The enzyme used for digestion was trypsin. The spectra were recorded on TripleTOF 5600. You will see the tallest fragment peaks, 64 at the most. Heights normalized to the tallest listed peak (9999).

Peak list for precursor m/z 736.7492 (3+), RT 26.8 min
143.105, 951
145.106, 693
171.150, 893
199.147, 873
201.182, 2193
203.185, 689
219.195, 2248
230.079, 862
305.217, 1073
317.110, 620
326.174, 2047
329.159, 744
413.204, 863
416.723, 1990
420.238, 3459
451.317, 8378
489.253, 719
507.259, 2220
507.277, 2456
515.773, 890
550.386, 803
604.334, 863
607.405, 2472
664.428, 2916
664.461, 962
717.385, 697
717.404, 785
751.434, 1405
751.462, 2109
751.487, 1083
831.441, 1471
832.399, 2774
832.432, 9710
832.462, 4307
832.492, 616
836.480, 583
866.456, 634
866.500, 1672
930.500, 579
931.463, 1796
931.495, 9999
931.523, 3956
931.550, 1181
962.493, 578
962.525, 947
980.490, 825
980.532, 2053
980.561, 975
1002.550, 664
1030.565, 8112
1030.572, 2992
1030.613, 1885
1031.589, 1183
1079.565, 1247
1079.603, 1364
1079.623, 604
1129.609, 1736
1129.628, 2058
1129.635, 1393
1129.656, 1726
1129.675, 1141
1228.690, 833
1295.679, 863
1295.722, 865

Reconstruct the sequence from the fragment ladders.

Precursor at m/z 736.7492 and 3+, hence neutral mass 2207.226 Da.

Starting from water plus a proton (19.018), the y series reads from the C-terminus:
y1 451.317: +432.299 = K(+304.21)
y2 550.386: +99.069 = V
y3 607.405: +57.019 = G
y4 664.428: +57.023 = G
y5 751.462: +87.034 = S
y6 866.500: +115.038 = D
y7 980.532: +114.032 = N
y8 1079.603: +99.071 = V
From the final y ion to the whole peptide (MH+): 1128.63 = residues not identified by this step

In the b series, reading runs from the N-terminus and begins at a proton (1.007):
b1 420.238: +419.231 = D with the terminal +304.21
b2 507.277: +87.039 = S
b3 604.334: +97.057 = P
b4 717.404: +113.070 = L/I
b5 832.432: +115.028 = D
b6 931.495: +99.063 = V
b7 1030.572: +99.077 = V
b8 1129.635: +99.063 = V
b9 1228.690: +99.055 = V

So the match is [+304.2054]-DSPLDVVVVNDSGGVK[+304.2054], and its mass works out to 2207.226 Da. Caveat: nothing in these steps tells L from I.

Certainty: firm
Labelled peaks: 451.317 y1 | 550.386 y2 | 607.405 y3 | 664.428 y4 | 751.462 y5 | 866.500 y6 | 980.532 y7 | 1079.603 y8 | 420.238 b1 | 507.277 b2 | 604.334 b3 | 717.404 b4 | 832.432 b5 | 931.495 b6 | 1030.572 b7 | 1129.635 b8 | 1228.690 b9 | 962.525 y7-H2O | 489.253 b2-H2O | 230.079 internal ND | 317.110 internal NDS | 413.204 internal SPLD